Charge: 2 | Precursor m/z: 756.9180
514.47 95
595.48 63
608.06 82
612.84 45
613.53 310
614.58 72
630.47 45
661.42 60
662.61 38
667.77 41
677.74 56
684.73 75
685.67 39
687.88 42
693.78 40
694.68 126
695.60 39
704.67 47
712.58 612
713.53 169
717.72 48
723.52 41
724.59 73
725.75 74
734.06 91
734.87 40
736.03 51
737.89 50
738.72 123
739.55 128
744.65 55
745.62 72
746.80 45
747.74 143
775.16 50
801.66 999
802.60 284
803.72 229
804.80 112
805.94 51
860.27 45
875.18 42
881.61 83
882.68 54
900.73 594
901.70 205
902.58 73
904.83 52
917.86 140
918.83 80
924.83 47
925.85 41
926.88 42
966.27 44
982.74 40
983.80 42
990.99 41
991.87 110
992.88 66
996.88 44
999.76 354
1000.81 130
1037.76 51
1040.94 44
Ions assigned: 704.67: y6 | 801.66: y7 | 900.73: y8 | 999.76: y9 | 514.47: b5 | 613.53: b6 | 712.58: b7 | 1037.76: b10 | 982.74: y9-NH3 | 595.48: b6-H2O | 614.58: b6+i | 713.53: b7+i | 802.60: y7+i | 901.70: y8+i | 1000.81: y9+i
Peptide: GVDELVVPDISLTR
Probability correct: 90%
PTMs: none | Molecular formula: C66H113N17O23 | Explained intensity: 55% | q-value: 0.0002 | Organism: Selaginella moellendorffii

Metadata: The sample was taken from Selaginella moellendorffii. The sample: run type: fraction series; material: green tissue; extract: native protein extract, size exclusion chromatography; fraction: SEC fraction 12. Protease: trypsin. Acquired on Orbitrap Fusion Lumos. Fragments were measured at unit resolution, so match them within 0.5 m/z.